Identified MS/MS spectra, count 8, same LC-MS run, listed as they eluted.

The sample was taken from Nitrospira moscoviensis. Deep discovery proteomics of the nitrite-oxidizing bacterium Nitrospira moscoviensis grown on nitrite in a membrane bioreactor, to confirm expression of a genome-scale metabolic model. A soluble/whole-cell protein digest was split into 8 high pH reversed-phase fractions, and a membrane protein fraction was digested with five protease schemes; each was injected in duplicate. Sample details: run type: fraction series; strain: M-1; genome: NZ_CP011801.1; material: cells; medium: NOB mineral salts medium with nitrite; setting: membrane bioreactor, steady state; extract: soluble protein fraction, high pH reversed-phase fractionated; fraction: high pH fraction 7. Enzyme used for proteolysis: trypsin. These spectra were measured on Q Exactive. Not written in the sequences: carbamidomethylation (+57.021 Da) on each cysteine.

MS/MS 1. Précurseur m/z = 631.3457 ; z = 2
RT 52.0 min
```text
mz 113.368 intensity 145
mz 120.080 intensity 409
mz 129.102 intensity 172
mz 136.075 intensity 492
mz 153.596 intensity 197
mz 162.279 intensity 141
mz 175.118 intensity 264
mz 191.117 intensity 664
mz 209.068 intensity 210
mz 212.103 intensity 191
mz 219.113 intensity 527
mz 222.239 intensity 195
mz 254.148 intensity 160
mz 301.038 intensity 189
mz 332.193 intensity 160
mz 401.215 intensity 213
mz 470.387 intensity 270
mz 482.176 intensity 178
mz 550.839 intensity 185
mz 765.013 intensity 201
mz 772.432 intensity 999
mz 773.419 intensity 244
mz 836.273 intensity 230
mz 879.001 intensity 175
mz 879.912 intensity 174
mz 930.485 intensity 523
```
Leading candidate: AFLSAPSTLAQR
Confidence in the match: 90%
Measured neutral mass: 1260.677 Da
Order taken from the database: A1-F2, S4-A5, P6-Q11
Fragment assignments: 175.118 is y1, 772.432 is y7, 930.485 is y9, 219.113 is b2, 332.193 is b3, 401.215 is b4-H2O, 191.117 is a2, 120.080 is imm. F

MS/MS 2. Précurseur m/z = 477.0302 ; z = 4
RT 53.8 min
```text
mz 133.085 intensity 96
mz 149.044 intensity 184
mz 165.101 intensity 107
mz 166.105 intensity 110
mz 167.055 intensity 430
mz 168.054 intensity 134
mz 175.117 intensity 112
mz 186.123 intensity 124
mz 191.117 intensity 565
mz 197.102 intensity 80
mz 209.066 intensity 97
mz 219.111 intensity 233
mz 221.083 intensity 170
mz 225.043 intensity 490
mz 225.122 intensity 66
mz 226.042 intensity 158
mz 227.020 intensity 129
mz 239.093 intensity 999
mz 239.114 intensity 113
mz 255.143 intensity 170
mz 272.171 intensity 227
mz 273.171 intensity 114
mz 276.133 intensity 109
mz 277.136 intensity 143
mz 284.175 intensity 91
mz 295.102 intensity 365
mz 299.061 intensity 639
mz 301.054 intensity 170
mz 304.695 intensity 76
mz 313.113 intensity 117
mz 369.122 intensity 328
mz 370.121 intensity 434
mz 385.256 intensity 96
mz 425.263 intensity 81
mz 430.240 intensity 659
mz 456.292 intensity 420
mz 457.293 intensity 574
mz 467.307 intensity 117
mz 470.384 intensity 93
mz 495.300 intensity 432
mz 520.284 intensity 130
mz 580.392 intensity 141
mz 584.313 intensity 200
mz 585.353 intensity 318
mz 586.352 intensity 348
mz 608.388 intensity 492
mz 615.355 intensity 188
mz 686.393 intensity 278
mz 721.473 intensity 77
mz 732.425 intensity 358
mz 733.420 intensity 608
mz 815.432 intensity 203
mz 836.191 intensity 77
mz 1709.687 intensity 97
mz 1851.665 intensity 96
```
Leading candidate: GRPIALLQQIEAGKPGTR
Confidence in the match: 99%
Measured neutral mass: 1904.092 Da
Order taken from the database: G1-A5, Q9-I10, G13-K14, P15-T17
Fragment assignments: 175.117 is y1, 430.240 is y4, 615.355 is y6, 686.393 is y7, 815.432 is y8, 495.300 is b5, 608.388 is b6, 304.695 is b6²⁺, 721.473 is b7, 425.263 is b8²⁺, 520.284 is y10-NH3²⁺, 584.313 is y11-NH3²⁺, 732.425 is y14-H2O²⁺, 197.102 is b2-NH3, 467.307 is a5, 580.392 is a6

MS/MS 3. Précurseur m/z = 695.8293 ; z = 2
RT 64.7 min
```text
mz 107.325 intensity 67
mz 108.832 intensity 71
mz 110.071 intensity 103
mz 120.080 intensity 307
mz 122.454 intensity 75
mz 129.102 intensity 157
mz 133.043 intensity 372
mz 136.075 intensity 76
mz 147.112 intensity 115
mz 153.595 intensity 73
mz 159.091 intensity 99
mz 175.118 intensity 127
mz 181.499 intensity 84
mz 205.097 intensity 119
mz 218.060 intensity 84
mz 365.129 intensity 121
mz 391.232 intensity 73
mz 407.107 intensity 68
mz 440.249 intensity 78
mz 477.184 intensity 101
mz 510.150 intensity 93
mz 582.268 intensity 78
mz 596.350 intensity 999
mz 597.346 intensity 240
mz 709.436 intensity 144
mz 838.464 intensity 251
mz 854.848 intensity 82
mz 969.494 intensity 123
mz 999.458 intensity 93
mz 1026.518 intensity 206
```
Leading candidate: FGCGMEIPGGPLR
Confidence in the match: 99%
Measured neutral mass: 1389.644 Da
Order taken from the database: F1-G2, G4-M5, P8-L12
Fragment assignments: 175.118 is y1, 596.350 is y6, 709.436 is y7, 838.464 is y8, 205.097 is b2, 365.129 is b3, 218.060 is internal GC, 120.080 is imm. F, 133.043 is imm. C(cam)

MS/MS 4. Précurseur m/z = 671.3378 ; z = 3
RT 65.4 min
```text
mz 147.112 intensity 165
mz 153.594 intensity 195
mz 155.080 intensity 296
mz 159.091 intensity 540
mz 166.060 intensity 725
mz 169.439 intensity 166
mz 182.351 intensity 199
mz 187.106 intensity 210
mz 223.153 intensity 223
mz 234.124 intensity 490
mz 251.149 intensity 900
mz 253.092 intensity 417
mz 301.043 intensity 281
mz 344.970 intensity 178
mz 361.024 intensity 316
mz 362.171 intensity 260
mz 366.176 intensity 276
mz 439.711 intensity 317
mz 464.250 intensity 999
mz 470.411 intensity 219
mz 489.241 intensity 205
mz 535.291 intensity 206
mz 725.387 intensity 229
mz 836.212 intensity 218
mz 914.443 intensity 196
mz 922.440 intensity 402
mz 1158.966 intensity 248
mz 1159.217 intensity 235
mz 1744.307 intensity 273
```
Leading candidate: IHDVFLEHVMQQAPGYK
Confidence in the match: 90%
Measured neutral mass: 2010.992 Da
Order taken from the database: I1-H2, V4-L6, E7-V9, M10-Q12, P14-Y16
Fragment assignments: 147.112 is y1, 464.250 is y4, 535.291 is y5, 922.440 is y8, 251.149 is b2, 366.176 is b3, 725.387 is b6, 223.153 is a2, 362.171 is internal DVF

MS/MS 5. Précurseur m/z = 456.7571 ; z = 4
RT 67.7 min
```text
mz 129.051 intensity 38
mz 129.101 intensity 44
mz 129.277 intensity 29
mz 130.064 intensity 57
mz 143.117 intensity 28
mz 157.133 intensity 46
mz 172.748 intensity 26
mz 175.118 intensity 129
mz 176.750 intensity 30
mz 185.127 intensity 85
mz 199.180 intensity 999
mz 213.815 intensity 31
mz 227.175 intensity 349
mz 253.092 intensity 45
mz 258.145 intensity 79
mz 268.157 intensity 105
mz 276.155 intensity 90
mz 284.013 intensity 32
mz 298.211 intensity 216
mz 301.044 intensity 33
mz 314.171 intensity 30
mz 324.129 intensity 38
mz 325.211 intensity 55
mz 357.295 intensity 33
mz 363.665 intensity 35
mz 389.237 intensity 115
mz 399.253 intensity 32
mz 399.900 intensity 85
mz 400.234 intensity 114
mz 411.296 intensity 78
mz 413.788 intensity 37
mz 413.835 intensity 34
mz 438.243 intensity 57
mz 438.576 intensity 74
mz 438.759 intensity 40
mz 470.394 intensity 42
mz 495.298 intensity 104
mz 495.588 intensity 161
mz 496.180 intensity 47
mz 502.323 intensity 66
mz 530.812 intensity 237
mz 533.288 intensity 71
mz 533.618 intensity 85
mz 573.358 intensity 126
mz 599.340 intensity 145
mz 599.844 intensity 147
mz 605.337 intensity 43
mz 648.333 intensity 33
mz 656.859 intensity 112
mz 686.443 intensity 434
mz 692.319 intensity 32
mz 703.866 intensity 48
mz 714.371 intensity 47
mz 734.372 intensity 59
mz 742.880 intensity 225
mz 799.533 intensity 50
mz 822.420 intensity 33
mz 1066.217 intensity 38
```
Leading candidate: ILLGDDHALVLEGFRR
Confidence in the match: 99%
Measured neutral mass: 1822.999 Da
Order taken from the database: V10-E12, G13-R15
Fragment assignments: 175.118 is y1, 268.157 is y4²⁺, 438.759 is y7²⁺, 495.298 is y8²⁺, 530.812 is y9²⁺, 599.340 is y10²⁺, 399.900 is y10³⁺, 656.859 is y11²⁺, 438.243 is y11³⁺, 714.371 is y12²⁺, 742.880 is y13²⁺, 495.588 is y13³⁺, 533.288 is y14³⁺, 227.175 is b2, 734.372 is y13-NH3²⁺, 199.180 is a2, 157.133 is internal AL-CO, 185.127 is internal AL, 253.092 is internal DH, 324.129 is internal DHA, 400.234 is y10³⁺ isotope, 438.576 is y11³⁺ isotope, 533.618 is y14³⁺ isotope, 599.844 is y10²⁺ isotope

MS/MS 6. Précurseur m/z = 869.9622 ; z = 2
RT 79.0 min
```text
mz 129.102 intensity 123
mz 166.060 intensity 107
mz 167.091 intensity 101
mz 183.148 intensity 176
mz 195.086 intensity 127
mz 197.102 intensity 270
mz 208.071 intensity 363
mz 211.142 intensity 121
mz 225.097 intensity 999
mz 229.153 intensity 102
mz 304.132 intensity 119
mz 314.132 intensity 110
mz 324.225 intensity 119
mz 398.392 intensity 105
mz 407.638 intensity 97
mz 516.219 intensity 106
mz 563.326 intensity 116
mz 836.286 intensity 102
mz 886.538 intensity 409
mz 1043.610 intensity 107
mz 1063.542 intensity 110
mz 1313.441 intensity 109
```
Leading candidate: SHPDTAMLPIIMLTAK
Confidence in the match: 90%
Measured neutral mass: 1737.910 Da
Order taken from the database: S1-H2, P3-L8, P9-I10, M12-K16
Fragment assignments: 563.326 is y5, 886.538 is y8, 225.097 is b2, 1063.542 is b10, 129.102 is y1-H2O, 197.102 is a2, 183.148 is internal LP-CO, 211.142 is internal LP, 304.132 is internal TAM, 314.132 is internal PDT, 324.225 is internal LPI

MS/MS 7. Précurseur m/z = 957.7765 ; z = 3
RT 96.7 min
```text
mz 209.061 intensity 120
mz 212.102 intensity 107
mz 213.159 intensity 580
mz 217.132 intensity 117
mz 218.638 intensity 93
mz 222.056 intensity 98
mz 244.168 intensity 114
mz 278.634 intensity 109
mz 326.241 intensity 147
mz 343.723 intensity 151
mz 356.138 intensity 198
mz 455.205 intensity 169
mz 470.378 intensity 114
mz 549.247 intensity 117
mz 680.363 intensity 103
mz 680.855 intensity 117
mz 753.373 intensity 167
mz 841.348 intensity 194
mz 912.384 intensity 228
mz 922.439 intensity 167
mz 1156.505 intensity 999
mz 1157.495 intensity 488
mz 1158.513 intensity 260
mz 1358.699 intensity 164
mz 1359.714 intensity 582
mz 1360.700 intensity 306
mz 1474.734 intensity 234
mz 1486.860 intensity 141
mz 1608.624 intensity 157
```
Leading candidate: SMHVLNAVSPAFTCSLPFAEYVCDR
Confidence in the match: 90%
Measured neutral mass: 2870.308 Da
Order taken from the database: S1-H3, L5-A7, V8-L16, P17-F18, E20-Y21, V22-R25
Fragment assignments: 549.247 is y4, 841.348 is y6, 912.384 is y7, 1156.505 is y9, 356.138 is b3, 455.205 is b4, 753.373 is b7, 922.439 is b9-NH3

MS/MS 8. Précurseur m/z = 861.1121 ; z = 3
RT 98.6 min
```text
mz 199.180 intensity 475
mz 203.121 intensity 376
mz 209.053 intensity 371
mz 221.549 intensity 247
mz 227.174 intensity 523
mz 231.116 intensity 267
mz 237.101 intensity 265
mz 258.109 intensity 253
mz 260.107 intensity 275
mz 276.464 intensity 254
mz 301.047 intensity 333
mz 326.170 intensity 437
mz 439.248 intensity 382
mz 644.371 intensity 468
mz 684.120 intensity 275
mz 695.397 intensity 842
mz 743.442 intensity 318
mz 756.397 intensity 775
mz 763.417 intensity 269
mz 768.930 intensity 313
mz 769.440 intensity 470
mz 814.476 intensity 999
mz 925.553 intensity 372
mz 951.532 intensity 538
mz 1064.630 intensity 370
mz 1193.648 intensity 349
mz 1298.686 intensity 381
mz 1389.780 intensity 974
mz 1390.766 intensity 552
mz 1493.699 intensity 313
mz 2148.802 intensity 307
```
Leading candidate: VMQECNIGLFPVELHAVAGLVER
Confidence in the match: 90%
Measured neutral mass: 2580.314 Da
Order taken from the database: V1-M2, Q3-L9, P11-V12, A18-R23
Fragment assignments: 644.371 is y6, 743.442 is y7, 814.476 is y8, 951.532 is y9, 1064.630 is y10, 1193.648 is y11, 1389.780 is y13, 695.397 is y13²⁺, 768.930 is y14²⁺, 231.116 is b2, 203.121 is a2, 258.109 is internal QE, 260.107 is internal MQ, 326.170 is internal PVE